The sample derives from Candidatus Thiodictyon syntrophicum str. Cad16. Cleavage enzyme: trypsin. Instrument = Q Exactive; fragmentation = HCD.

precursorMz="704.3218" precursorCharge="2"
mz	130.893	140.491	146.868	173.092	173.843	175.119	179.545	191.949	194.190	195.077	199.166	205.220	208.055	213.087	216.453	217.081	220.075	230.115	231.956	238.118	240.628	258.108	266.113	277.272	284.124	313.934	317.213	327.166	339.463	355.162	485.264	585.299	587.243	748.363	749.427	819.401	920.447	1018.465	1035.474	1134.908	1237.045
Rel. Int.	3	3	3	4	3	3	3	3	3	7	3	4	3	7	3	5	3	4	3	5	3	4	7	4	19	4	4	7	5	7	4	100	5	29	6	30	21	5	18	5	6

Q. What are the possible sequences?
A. ETAADTAYPPSER, probability 99%

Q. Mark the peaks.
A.
173.09	int TA
175.12	y1
213.09	b2-H2O
217.08	int DT
258.11	int AAD
284.12	b3-H2O
355.16	b4-H2O
585.30	y5
748.36	y6
819.40	y7
920.45	y8
1035.47	y9